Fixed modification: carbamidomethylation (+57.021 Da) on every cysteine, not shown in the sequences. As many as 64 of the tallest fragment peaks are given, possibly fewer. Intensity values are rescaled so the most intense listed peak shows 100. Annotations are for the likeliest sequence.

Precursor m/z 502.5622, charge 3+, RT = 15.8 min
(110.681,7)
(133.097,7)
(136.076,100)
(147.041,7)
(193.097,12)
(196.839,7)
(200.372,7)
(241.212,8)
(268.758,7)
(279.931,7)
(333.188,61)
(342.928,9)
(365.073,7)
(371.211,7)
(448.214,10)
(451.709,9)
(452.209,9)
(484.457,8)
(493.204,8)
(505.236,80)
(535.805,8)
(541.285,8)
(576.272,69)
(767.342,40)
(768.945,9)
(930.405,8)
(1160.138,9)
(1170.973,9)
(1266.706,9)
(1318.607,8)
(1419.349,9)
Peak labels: [(333.188, "y3"), (448.214, "y4"), (505.236, "y5"), (576.272, "y6"), (767.342, "b8"), (930.405, "b9"), (136.076, "immonium Y")]
Top candidate: QQHGTTGGYAGDTGR
Est. probability: 90%
Competing matches: nothing close
Mods: none; Molecular formula: C60H92N22O24; Monoisotopic mass: 1504.6655 Da; Intensity explained: 66%; Bond coverage: 5 of 14; Precursor neutral mass: 1504.665 Da

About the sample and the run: Origin (species): Glycine max. Recorded for this sample: material: seed (soy ingredient); extract: Tris-HCl urea DTT PVPP buffer, tryptic digest. Peptides were generated by digestion with trypsin. Peptides were fragmented with HCD and the spectra were recorded on Q Exactive.